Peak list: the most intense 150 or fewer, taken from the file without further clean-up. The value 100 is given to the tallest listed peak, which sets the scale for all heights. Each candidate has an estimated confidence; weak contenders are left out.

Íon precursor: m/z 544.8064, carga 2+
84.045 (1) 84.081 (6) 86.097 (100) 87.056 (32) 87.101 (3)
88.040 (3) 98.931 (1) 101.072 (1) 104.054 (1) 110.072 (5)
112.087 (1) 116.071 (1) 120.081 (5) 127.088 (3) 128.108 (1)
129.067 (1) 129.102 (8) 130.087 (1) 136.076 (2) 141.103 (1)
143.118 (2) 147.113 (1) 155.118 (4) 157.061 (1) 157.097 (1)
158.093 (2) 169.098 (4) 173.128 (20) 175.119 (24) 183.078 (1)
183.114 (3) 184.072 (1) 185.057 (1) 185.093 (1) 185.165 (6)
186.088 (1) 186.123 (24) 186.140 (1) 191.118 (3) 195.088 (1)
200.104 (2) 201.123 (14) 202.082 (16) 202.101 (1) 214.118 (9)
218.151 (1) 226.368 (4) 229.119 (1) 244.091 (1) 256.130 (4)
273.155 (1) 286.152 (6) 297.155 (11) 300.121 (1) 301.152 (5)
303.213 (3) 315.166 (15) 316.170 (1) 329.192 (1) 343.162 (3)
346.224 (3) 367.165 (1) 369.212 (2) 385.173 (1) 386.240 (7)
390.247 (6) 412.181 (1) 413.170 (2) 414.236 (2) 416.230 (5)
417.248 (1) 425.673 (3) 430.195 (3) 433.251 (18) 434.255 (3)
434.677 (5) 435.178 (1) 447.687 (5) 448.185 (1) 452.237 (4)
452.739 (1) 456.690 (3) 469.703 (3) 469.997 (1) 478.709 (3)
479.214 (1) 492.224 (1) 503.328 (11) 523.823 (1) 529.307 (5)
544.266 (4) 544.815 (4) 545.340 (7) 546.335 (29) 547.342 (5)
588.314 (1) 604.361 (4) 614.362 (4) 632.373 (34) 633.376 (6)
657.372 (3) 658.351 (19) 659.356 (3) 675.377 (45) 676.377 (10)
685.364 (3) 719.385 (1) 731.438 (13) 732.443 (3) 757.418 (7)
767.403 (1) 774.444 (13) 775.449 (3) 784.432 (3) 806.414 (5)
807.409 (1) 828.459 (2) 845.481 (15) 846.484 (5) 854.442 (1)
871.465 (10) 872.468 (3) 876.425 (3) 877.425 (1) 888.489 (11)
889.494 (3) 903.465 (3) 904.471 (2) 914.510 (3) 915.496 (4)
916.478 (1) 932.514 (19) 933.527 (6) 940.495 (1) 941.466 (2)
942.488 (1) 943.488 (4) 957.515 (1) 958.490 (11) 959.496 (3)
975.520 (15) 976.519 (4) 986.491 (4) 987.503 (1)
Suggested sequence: no reliable match
Precursor neutral mass: 1087.598 Da

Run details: The protein sample was treated with trypsin for digestion. These are HCD spectra acquired on Q Exactive HF.